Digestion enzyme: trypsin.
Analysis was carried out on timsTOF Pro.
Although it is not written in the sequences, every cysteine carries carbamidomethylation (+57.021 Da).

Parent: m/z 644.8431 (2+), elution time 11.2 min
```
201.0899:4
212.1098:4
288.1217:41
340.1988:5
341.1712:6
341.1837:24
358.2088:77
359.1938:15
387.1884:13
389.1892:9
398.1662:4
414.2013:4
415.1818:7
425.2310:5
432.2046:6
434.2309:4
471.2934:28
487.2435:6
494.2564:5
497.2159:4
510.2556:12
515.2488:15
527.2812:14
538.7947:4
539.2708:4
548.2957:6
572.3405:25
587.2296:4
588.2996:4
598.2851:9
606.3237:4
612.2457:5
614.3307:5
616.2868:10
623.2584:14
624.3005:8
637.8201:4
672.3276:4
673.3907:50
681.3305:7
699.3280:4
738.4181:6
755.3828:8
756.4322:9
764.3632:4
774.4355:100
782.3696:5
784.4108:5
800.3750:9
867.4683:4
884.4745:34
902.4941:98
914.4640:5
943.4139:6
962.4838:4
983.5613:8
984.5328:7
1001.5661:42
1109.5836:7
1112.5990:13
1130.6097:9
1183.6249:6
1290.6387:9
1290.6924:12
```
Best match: SAEVQTTTLPNK [very strong]
Molecular formula: C54H93N15O21 | Theoretical neutral mass: 1287.6670 Da | Precursor mass error: +3.6 ppm | Matched intensity: 73% | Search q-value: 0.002 | Neutral mass: 1287.672 Da
Fragment matches:
ion	m/z
y_3	358.2088
y_4	471.2934
y_5	572.3405
y_6	673.3907
y_7	774.4355
y_8	902.4941
y_9	1001.5661
y_10	1130.6097
b_3	288.1217
b_4	387.1884
b_5	515.2488
b_6	616.2868
y_3-H2O	340.1988
y_3-NH3	341.1837
y_7-H2O	756.4322
y_8-H2O	884.4745
y_9-H2O	983.5613
y_9-NH3	984.5328
y_10-H2O	1112.5990
y_11-H2O	1183.6249
b_6-H2O	598.2851
b_7-H2O	699.3280
b_8-H2O	800.3750
a_4	359.1938
a_6	588.2996